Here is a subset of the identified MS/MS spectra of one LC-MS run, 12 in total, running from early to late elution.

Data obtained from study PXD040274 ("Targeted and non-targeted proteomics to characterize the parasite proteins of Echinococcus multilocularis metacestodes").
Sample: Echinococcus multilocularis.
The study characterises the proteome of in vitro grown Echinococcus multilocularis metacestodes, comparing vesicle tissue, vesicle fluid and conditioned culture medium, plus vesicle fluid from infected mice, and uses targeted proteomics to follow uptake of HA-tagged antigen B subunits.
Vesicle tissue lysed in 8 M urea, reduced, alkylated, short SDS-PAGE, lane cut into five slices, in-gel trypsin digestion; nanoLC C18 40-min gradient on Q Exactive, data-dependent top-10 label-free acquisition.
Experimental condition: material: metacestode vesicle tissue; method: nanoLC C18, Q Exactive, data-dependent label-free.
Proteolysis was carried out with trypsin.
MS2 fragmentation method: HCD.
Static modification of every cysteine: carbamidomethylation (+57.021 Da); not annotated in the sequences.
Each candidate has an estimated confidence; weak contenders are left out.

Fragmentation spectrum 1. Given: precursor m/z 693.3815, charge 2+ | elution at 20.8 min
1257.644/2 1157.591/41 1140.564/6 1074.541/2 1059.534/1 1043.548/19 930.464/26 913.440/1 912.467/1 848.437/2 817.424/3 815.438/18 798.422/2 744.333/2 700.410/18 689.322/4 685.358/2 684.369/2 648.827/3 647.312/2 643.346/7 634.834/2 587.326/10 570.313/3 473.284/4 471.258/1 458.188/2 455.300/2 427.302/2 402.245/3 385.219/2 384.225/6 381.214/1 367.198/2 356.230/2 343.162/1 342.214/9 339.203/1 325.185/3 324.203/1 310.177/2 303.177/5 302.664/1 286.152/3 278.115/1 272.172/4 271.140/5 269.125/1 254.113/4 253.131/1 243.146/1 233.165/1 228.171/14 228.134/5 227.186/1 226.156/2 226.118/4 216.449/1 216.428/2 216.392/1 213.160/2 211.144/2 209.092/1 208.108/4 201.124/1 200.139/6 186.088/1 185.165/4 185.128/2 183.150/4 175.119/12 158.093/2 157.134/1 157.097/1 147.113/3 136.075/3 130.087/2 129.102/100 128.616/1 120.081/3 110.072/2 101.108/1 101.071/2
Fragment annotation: {"175.119": "y1 +R", "303.177": "y2 +Q", "402.245": "y3 +V", "473.284": "y4 +A", "587.326": "y5 +N", "700.410": "y6 +I", "815.438": "y7 +D", "930.464": "y8 +D", "1043.548": "y9 +L", "1157.591": "y10 +N", "643.346": "y11++ +K", "228.171": "b2 +VK", "342.214": "b3 +N", "455.300": "b4 +L", "685.358": "b6 +DD", "158.093": "y1-NH3", "286.152": "y2-NH3", "385.219": "y3-NH3", "913.440": "y8-NH3", "1140.564": "y10-NH3", "634.834": "y11-NH3++", "211.144": "b2-NH3", "324.203": "b3-H2O", "325.185": "b3-NH3", "427.302": "a4", "684.369": "prec-NH3++", "186.088": "internal-NA", "200.139": "internal-NL-CO", "228.134": "internal-NL", "243.146": "internal-KN", "343.162": "internal-NLD", "356.230": "internal-KNL", "458.188": "internal-NLDD", "471.258": "internal-KNLD", "101.071": "Q immonium", "101.108": "K immonium"}
Best candidate: VKNLDDINAVQR selected as M+1
Reliability: 99%
Protein: Spectrin alpha actinin (EmuJ_000151600, A0A087VZH0)

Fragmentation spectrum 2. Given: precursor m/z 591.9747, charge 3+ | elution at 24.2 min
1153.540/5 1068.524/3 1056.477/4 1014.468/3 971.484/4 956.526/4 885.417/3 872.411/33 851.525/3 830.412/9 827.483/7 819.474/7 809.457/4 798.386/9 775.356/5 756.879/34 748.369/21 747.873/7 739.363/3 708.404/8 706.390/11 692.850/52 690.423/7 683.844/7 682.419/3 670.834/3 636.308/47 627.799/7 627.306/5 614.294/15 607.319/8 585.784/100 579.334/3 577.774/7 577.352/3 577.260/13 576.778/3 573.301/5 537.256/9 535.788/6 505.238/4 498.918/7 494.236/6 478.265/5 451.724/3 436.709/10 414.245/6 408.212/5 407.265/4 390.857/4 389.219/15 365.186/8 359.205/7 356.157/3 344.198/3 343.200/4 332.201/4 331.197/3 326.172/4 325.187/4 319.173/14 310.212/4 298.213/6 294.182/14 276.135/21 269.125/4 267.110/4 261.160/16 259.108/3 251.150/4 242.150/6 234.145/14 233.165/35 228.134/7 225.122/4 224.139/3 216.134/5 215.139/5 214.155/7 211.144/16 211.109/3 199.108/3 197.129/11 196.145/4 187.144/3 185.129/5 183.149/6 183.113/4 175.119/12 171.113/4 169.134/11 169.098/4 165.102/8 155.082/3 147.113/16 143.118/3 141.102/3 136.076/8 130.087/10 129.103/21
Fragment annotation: {"175.119": "y1 +R", "319.173": "y3 +SG", "505.238": "y5 +GE", "408.212": "y8++ +PGR", "451.724": "y9++ +S", "537.256": "y11++ +GN", "585.784": "y12++ +P", "636.308": "y13++ +T", "692.850": "y14++ +L", "756.879": "y15++ +Q", "830.412": "y16++ +F", "261.160": "b2 +IF", "389.219": "b3 +Q", "798.386": "y8-NH3", "885.417": "y9-NH3", "1056.477": "y11-NH3", "1153.540": "y12-NH3", "576.778": "y12-H2O++", "627.306": "y13-H2O++", "627.799": "y13-NH3++", "683.844": "y14-H2O++", "747.873": "y15-H2O++", "748.369": "y15-NH3++", "233.165": "a2", "155.082": "internal-PG", "171.113": "internal-TP-CO", "187.144": "internal-LT-CO", "197.129": "internal-LT-H2O", "199.108": "internal-TP", "214.155": "internal-QL-CO", "215.139": "internal-LT", "242.150": "internal-QL", "269.125": "internal-PGN", "276.135": "internal-FQ", "325.187": "internal-QLT-H2O", "343.200": "internal-QLT", "356.157": "internal-PGNS"}
Best candidate: IFQLTPGNSPGRGESGR selected as M+1
Reliability: 99%
Protein: Expressed conserved protein (EmuJ_000756700, A0A068YCT4)

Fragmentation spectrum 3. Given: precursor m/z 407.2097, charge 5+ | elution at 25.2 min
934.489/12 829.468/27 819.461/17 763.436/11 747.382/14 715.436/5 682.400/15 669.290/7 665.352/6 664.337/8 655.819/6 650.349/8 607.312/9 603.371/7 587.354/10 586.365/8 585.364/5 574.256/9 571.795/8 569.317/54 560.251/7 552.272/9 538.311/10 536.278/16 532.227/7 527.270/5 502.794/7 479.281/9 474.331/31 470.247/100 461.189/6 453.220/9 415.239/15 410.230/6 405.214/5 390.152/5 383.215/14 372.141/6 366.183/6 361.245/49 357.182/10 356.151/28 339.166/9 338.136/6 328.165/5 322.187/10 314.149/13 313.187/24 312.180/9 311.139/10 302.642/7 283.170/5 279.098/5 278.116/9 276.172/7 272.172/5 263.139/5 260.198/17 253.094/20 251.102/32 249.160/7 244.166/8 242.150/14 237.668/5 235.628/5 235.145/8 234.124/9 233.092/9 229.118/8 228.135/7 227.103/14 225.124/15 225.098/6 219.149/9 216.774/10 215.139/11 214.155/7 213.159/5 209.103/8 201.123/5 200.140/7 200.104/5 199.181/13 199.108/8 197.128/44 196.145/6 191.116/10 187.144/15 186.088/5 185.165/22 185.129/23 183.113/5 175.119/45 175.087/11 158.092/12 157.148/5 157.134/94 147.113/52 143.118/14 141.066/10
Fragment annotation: {"175.119": "y1 +R", "312.180": "y2 +H", "383.215": "y3 +A", "470.247": "y4 +S", "235.628": "y4++", "569.317": "y5 +V", "682.400": "y6 +L", "228.135": "y6+++", "819.461": "y7 +H", "410.230": "y7++", "934.489": "y8 +D", "536.278": "y9++ +H", "571.795": "y10++ +A", "607.312": "y11++ +A", "405.214": "y11+++", "664.337": "y12++ +N", "185.129": "b2 +AI", "313.187": "b3 +Q", "158.092": "y1-NH3", "366.183": "y3-NH3", "453.220": "y4-NH3", "527.270": "y9-H2O++", "655.819": "y12-NH3++", "157.134": "a2", "390.152": "internal-HDH", "461.189": "internal-AHDH"}
Best candidate: AIQLDYNAAHDHLVSAHR selected as M+1
Reliability: 99%
Protein: 26S proteasome regulatory subunit RPN3 (EmuJ_000395500, A0A068Y3Q4)

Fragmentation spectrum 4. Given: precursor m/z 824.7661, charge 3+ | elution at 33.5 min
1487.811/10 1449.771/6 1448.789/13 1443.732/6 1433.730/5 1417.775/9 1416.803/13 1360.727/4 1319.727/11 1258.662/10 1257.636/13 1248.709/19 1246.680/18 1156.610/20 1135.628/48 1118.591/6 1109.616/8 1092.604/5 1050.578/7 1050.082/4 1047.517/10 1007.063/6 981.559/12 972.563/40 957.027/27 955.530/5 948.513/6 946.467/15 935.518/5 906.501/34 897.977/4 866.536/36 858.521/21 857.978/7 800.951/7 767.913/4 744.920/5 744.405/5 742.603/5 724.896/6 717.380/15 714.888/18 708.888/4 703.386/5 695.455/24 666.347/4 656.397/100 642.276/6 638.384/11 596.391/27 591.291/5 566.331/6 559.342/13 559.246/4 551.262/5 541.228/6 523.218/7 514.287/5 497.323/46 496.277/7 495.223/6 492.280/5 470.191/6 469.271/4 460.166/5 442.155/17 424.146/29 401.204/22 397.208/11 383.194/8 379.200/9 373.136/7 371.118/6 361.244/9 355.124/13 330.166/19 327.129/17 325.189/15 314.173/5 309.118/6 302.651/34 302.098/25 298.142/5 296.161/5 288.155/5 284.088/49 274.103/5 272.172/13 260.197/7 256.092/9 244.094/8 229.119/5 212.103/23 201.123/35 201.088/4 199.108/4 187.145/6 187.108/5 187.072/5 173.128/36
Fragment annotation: {"260.197": "y2 +IK", "361.244": "y3 +T", "559.342": "y5 +PT", "656.397": "y6 +P", "866.536": "y8 +PL", "981.559": "y9 +D", "1109.616": "y10 +Q", "1246.680": "y11 +H", "1416.803": "y13 +GL", "708.888": "y13++", "1487.811": "y14 +A", "744.405": "y14++", "800.951": "y15++ +I", "857.978": "y16++ +N", "906.501": "y17++ +P", "957.027": "y18++ +T", "1050.082": "y20++ +SV", "187.072": "b2 +EG", "302.098": "b3 +D", "373.136": "b4 +A", "460.166": "b5 +S", "638.384": "y6-H2O", "1092.604": "y10-NH3", "897.977": "y17-NH3++", "948.513": "y18-NH3++", "284.088": "b3-H2O", "355.124": "b4-H2O", "442.155": "b5-H2O", "541.228": "b6-H2O", "642.276": "b7-H2O", "1047.517": "b21-NH3++", "274.103": "a3", "244.094": "internal-GDA", "288.155": "internal-SVT", "296.161": "internal-PPT", "325.189": "internal-PNI", "397.208": "internal-PPTT", "566.331": "internal-PNIAGL", "1050.578": "y20++ isotope"}
Best candidate: EGDASVTPNIAGLHQDPLPPTTIK selected as M+1
Reliability: 99%
Protein: Vacuolar protein sorting associated protein VTA1 (A0A068YAL4)

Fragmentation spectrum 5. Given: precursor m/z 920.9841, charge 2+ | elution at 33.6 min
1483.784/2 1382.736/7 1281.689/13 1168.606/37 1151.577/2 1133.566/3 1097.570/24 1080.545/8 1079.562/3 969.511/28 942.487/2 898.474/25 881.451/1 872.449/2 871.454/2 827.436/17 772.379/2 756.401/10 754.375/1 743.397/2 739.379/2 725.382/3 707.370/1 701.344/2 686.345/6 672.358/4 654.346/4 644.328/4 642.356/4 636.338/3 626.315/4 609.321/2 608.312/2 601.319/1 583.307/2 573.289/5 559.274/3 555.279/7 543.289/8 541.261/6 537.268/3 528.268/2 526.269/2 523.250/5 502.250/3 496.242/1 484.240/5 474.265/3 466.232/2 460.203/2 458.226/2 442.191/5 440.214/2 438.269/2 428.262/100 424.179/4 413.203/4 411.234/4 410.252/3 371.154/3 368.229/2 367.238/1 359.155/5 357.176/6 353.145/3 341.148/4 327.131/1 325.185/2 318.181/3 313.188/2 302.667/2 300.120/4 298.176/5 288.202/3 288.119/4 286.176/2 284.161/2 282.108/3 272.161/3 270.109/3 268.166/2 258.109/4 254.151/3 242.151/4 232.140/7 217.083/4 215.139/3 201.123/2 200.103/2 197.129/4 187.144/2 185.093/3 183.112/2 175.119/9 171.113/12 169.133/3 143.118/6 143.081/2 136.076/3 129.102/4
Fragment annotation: {"175.119": "y1 +R", "232.140": "y2 +G", "428.262": "y4 +PV", "543.289": "y5 +D", "642.356": "y6 +V", "756.401": "y7 +N", "827.436": "y8 +A", "898.474": "y9 +A", "969.511": "y10 +A", "1097.570": "y11 +Q", "1168.606": "y12 +A", "1281.689": "y13 +L", "1382.736": "y14 +T", "1483.784": "y15 +T", "171.113": "b2 +VA", "242.151": "b3 +A", "357.176": "b4 +D", "458.226": "b5 +T", "559.274": "b6 +T", "672.358": "b7 +L", "743.397": "b8 +A", "871.454": "b9 +Q", "942.487": "b10 +A", "410.252": "y4-H2O", "411.234": "y4-NH3", "739.379": "y7-NH3", "881.451": "y9-NH3", "1079.562": "y11-H2O", "1080.545": "y11-NH3", "1151.577": "y12-NH3", "440.214": "b5-H2O", "541.261": "b6-H2O", "654.346": "b7-H2O", "725.382": "b8-H2O", "143.118": "a2", "143.081": "internal-AA", "169.133": "internal-PV-CO", "187.144": "internal-TL-CO", "197.129": "internal-PV", "200.103": "internal-AQ", "215.139": "internal-TL", "217.083": "internal-DT", "254.151": "internal-PVG", "258.109": "internal-AAD", "268.166": "internal-TLA-H2O", "270.109": "internal-ADT-H2O", "286.176": "internal-TLA", "288.119": "internal-ADT", "313.188": "internal-LAQ", "359.155": "internal-AADT"}
Best candidate: VAADTTLAQAAANVDPVGR selected as M+1
Reliability: 99%
Protein: Guanine nucleotide-binding protein subunit beta (EmuJ_000200300, A0A087W0Z5)

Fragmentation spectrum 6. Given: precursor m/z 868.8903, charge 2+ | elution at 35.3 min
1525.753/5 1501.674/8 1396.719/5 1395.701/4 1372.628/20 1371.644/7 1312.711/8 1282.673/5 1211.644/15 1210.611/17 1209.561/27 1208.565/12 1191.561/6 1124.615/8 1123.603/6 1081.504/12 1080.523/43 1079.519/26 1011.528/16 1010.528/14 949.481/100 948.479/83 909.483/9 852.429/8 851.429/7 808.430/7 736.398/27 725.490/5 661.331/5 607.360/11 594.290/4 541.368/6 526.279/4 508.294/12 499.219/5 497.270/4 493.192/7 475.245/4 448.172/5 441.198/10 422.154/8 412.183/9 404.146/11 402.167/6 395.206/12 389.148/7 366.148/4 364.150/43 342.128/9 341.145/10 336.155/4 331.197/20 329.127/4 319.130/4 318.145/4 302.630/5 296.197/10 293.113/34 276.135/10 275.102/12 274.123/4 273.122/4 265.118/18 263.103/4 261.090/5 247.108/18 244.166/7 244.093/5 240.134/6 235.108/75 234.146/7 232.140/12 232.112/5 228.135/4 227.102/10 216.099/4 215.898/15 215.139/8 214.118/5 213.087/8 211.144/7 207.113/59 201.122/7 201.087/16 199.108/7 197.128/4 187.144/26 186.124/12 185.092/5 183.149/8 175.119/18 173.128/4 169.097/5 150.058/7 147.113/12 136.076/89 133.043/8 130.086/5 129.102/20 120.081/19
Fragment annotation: {"175.119": "y1 +R", "232.140": "y2 +G", "395.206": "y3 +Y", "607.360": "y5 +VL", "736.398": "y6 +E", "851.429": "y7 +D", "948.479": "y8 +P", "1079.519": "y9 +M", "1208.565": "y10 +E", "235.108": "b2 +YA", "364.150": "b3 +E", "207.113": "a2", "336.155": "a3", "342.128": "internal-PDE", "404.146": "internal-EYE-H2O", "422.154": "internal-EYE", "441.198": "internal-PDEV", "493.192": "internal-AEYE", "136.076": "Y immonium", "852.429": "y7 isotope", "949.481": "y8 isotope", "1080.523": "y9 isotope", "1209.561": "y10 isotope"}
Best candidate: YAEYEMPDEVLYGR selected as M+2
Reliability: 99%
Protein: Lanc protein (EmuJ_001073250, A0A068YE30)

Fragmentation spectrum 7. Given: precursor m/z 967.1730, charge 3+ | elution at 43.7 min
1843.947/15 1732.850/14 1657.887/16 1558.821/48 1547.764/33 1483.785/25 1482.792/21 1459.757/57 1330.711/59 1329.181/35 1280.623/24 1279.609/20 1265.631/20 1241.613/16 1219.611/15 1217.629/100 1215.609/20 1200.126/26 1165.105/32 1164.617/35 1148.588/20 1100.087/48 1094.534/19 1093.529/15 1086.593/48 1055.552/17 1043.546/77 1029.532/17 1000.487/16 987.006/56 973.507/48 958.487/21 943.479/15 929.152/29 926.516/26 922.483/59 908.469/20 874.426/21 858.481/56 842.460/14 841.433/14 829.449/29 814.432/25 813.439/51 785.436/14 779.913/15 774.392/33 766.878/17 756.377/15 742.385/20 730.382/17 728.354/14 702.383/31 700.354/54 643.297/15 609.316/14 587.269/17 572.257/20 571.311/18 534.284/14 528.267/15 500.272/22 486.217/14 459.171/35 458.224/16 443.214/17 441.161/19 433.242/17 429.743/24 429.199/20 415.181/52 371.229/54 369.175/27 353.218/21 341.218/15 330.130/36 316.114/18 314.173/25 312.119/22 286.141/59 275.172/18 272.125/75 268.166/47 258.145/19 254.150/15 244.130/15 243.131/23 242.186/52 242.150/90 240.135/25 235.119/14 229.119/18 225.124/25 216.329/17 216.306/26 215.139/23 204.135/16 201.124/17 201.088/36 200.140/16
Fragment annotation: {"275.172": "y3 +GAK", "433.242": "y5 +GT", "534.284": "y6 +T", "702.383": "y8 +PA", "858.481": "y9 +R", "429.743": "y9++", "973.507": "y10 +D", "1086.593": "y11 +I", "1217.629": "y12 +M", "609.316": "y12++", "1330.711": "y13 +I", "1459.757": "y14 +E", "730.382": "y14++", "1558.821": "y15 +V", "779.913": "y15++", "1657.887": "y16 +V", "829.449": "y16++", "1843.947": "y18 +GE", "922.483": "y18++", "987.006": "y19++ +E", "1043.546": "y20++ +I", "1100.087": "y21++ +I", "1164.617": "y22++ +E", "1200.126": "y23++ +A", "1329.181": "y25++ +EE", "929.152": "y26+++ +K", "242.186": "b2 +IK", "371.229": "b3 +E", "500.272": "b4 +E", "571.311": "b5 +A", "700.354": "b6 +E", "813.439": "b7 +I", "926.516": "b8 +I", "1055.552": "b9 +E", "1241.613": "b11 +GE", "200.140": "y2-H2O", "201.124": "y2-NH3", "258.145": "y3-NH3", "353.218": "b3-H2O", "785.436": "a7", "201.088": "internal-EA", "229.119": "internal-EV", "286.141": "internal-GEV", "312.119": "internal-EEA-H2O", "314.173": "internal-AEI", "316.114": "internal-EGE", "330.130": "internal-EEA", "415.181": "internal-EGEV", "429.199": "internal-IEGE", "443.214": "internal-EAEI", "458.224": "internal-KEEA", "459.171": "internal-EEAE"}
Best candidate: IKEEAEIIEGEVVEIMIDRPATGTGAK selected as M+1
Reliability: 99%
Protein: RuvB-like helicase (EmuJ_000332300, A0A068Y0G5)

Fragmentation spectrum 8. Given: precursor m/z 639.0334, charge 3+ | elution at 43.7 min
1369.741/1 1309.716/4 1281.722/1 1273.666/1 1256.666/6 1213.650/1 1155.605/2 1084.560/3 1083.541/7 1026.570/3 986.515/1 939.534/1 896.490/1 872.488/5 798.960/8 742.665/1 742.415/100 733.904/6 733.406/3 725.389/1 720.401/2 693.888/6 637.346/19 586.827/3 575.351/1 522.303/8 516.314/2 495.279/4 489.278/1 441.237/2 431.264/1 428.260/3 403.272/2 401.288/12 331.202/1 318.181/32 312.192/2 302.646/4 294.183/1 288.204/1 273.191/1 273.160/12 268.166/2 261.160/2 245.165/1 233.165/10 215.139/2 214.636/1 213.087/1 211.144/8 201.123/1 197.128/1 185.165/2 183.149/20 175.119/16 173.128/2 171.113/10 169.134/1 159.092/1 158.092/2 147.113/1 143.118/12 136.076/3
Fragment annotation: {"175.119": "y1 +R", "288.204": "y2 +L", "401.288": "y3 +L", "516.314": "y4 +D", "522.303": "y9++", "586.827": "y10++ +E", "637.346": "y11++ +T", "693.888": "y12++ +I", "742.415": "y13++ +P", "798.960": "y14++ +I", "872.488": "y15++ +F", "171.113": "b2 +GL", "318.181": "b3 +F", "431.264": "b4 +I", "158.092": "y1-NH3", "939.534": "y8-NH3", "1026.570": "y9-NH3", "1155.605": "y10-NH3", "1256.666": "y11-NH3", "1369.741": "y12-NH3", "733.406": "y13-H2O++", "733.904": "y13-NH3++", "143.118": "a2", "403.272": "a4", "183.149": "internal-IP-CO", "197.128": "internal-IT-H2O", "211.144": "internal-IP", "215.139": "internal-IT", "233.165": "internal-LF-CO", "261.160": "internal-LF", "294.183": "internal-PIT-H2O", "312.192": "internal-PIT", "441.237": "internal-PITE"}
Best candidate: GLFIPITESGNIRDLLR selected as M+1
Reliability: 99%
Protein: Malic enzyme (EmuJ_001145700, A0A068YNF1)

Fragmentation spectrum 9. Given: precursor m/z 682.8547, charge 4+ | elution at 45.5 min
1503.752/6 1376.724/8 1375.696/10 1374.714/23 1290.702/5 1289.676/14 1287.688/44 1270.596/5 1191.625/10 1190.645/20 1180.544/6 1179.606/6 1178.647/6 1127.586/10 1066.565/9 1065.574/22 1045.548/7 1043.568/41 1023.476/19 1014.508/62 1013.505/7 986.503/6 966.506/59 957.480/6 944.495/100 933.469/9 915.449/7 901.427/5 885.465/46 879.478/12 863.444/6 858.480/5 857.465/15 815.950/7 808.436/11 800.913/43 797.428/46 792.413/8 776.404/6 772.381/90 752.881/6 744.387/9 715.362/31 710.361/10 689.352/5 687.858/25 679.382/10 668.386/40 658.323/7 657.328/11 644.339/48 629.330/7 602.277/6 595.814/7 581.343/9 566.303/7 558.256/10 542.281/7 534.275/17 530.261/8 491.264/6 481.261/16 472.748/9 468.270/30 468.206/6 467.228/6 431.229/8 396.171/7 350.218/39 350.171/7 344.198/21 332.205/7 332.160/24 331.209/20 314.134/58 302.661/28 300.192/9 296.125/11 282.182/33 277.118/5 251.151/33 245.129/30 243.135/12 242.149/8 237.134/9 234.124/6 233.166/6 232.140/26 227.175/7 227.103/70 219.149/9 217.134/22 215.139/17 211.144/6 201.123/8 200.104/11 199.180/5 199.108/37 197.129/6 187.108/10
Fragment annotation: {"232.140": "y2 +GR", "331.209": "y3 +V", "468.270": "y4 +H", "581.343": "y5 +L", "668.386": "y6 +S", "797.428": "y7 +E", "944.495": "y8 +F", "472.748": "y8++", "1043.568": "y9 +V", "1190.645": "y10 +F", "595.814": "y10++", "1287.688": "y11 +P", "644.339": "y11++", "1374.714": "y12 +S", "687.858": "y12++", "1503.752": "y13 +E", "800.913": "y14++ +P", "534.275": "y14+++", "857.465": "y15++ +I", "251.151": "b2 +IH", "350.218": "b3 +V", "481.261": "b4 +M", "715.362": "b6 +YA", "772.381": "b7 +G", "885.465": "b8 +I", "1014.508": "b9 +E", "1127.586": "b10 +I", "332.205": "b3-H2O", "744.387": "a7", "199.108": "internal-PE-CO", "201.123": "internal-SL", "211.144": "internal-IP", "215.139": "internal-IE-CO", "217.134": "internal-PF-CO", "227.103": "internal-PE", "237.134": "internal-HV", "242.149": "internal-AGI", "243.135": "internal-IE", "245.129": "internal-PF", "277.118": "internal-FE", "296.125": "internal-PES-H2O", "314.134": "internal-PES", "332.160": "internal-SPF", "344.198": "internal-PFV", "431.229": "internal-SPFV", "467.228": "internal-ESLH", "491.264": "internal-PFVF", "558.256": "internal-PESPF", "657.328": "internal-PESPFV"}
Best candidate: IHVMYAGIEIPESPFVFESLHVGR selected as M+1
Reliability: 99%
Protein: Filamin (EmuJ_000859700, A0A068YFL8)

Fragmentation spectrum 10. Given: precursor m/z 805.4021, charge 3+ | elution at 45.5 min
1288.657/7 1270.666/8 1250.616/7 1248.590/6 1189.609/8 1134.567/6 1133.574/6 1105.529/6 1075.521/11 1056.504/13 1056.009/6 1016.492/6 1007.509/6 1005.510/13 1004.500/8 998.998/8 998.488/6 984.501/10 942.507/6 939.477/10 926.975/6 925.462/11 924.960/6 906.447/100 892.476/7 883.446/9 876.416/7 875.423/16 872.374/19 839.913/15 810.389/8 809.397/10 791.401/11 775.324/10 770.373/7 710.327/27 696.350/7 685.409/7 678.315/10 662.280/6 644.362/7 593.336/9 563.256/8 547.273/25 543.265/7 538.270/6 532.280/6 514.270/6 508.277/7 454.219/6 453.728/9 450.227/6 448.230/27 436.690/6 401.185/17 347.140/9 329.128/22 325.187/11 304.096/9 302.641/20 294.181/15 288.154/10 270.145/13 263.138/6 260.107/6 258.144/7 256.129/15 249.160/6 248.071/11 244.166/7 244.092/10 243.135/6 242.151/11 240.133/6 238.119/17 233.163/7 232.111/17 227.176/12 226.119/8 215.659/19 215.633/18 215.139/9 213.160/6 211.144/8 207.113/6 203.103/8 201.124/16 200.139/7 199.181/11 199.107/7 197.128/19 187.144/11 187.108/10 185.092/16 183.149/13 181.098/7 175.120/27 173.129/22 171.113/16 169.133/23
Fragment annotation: {"175.120": "y1 +R", "448.230": "y3 +WS", "563.256": "y4 +D", "710.327": "y5 +F", "809.397": "y6 +V", "906.447": "y7 +P", "453.728": "y7++", "1005.510": "y8 +V", "1133.574": "y9 +Q", "1248.590": "y10 +D", "201.124": "b2 +SL", "288.154": "b3 +S", "532.280": "b5 +MI", "270.145": "b3-H2O", "401.185": "b4-H2O", "514.270": "b5-H2O", "173.129": "a2", "226.119": "internal-AGP", "238.119": "internal-GPT-H2O", "256.129": "internal-GPT", "325.187": "internal-QVP"}
Best candidate: SLSMIAAAGPTYDQVPVFDWSR selected as M+3
Reliability: 99%
Protein: Phospholipase B-like (EmuJ_000220500, A0A087W0Z8)

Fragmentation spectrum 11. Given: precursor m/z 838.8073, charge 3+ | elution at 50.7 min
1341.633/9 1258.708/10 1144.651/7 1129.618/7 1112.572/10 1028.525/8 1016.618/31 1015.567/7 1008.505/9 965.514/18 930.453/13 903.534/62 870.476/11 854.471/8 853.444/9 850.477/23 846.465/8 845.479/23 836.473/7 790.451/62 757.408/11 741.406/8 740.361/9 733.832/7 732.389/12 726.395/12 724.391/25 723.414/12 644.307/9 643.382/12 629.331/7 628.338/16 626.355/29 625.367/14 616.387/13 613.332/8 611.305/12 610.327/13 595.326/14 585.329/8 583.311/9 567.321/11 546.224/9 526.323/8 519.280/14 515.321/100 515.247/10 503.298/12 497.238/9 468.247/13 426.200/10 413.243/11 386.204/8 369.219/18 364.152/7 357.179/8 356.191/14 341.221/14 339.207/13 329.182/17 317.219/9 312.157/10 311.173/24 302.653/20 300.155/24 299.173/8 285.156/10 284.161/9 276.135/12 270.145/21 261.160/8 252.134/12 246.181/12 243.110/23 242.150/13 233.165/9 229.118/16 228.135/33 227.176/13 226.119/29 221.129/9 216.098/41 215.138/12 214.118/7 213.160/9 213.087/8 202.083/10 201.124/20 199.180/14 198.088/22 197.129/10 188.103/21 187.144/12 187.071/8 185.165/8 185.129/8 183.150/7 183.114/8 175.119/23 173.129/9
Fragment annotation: {"246.181": "y2 +VK", "317.219": "y3 +A", "515.321": "y5 +PT", "643.382": "y6 +Q", "790.451": "y7 +F", "903.534": "y8 +L", "1016.618": "y9 +L", "1258.708": "y11 +NQ", "216.098": "b2 +NT", "329.182": "b3 +I", "386.204": "b4 +G", "515.247": "b5 +E", "628.338": "b6 +I", "741.406": "b7 +L", "201.124": "y4-NH3++", "625.367": "y6-H2O", "626.355": "y6-NH3", "198.088": "b2-H2O", "311.173": "b3-H2O", "312.157": "b3-NH3", "497.238": "b5-H2O", "610.327": "b6-H2O", "611.305": "b6-NH3", "723.414": "b7-H2O", "724.391": "b7-NH3", "188.103": "a2", "187.071": "internal-GE", "187.144": "internal-TI-CO", "197.129": "internal-TI-H2O", "199.180": "internal-IL-CO", "202.083": "internal-NS", "215.138": "internal-TI", "226.119": "internal-QP", "227.176": "internal-IL", "228.135": "internal-LN", "233.165": "internal-LF-CO", "242.150": "internal-QL", "243.110": "internal-NQ", "252.134": "internal-PTA-H2O", "261.160": "internal-LF", "270.145": "internal-PTA", "276.135": "internal-FQ", "300.155": "internal-IGE", "341.221": "internal-LLN", "356.191": "internal-LNQ", "413.243": "internal-IGEI"}
Best candidate: NTIGEILLNSSLNQLLFQPTAVK selected as M+1
Reliability: 98%
Protein: Myosin XV (EmuJ_001038000, A0A068YKH5)

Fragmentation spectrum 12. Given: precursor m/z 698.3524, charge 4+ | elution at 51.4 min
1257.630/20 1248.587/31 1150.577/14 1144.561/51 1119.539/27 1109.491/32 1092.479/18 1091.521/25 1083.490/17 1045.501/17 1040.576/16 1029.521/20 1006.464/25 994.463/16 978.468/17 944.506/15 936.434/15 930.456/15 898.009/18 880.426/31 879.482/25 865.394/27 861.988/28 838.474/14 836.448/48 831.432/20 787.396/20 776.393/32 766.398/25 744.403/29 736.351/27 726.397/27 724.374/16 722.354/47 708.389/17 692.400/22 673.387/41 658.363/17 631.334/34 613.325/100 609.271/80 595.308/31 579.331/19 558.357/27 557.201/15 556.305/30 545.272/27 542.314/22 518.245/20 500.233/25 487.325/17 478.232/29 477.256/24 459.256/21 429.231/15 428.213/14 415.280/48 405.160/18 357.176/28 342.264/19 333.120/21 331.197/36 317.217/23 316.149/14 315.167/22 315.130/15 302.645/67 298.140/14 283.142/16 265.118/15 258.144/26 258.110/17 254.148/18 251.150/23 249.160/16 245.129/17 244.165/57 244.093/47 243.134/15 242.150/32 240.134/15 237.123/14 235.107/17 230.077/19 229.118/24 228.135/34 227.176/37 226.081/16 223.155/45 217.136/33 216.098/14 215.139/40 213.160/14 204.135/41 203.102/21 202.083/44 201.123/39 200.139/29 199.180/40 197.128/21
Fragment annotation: {"244.165": "y2 +PK", "331.197": "y3 +S", "478.232": "y4 +M[Oxidation]", "609.271": "y5 +M", "722.354": "y6 +I", "880.426": "y8 +GT", "994.463": "y9 +N", "1109.491": "y10 +D", "203.102": "b2 +TT", "405.160": "b4 +SD", "518.245": "b5 +L", "631.334": "b6 +L", "545.272": "y5-CH4SO", "1045.501": "y10-CH4SO", "1092.479": "y10-NH3", "500.233": "b5-H2O", "726.397": "b7-H2O", "298.140": "internal-SDL-H2O", "315.167": "internal-SNL", "316.149": "internal-SDL", "333.120": "internal-MSN", "429.231": "internal-SDLL"}
Best candidate: TTSDLLLLMSNLYTLDNGTIMM[Oxidation]SPK selected as M+2
Reliability: 90%
Alternatives: TTSDLLLLMSNLYTLDNGTIM[Oxidation]MSPK selected as M+2 - 5%
These differ only in where the modification sits.
Protein: UTP--glucose-1-phosphate uridylyltransferase (EmuJ_000843500, A0A068Y7S5)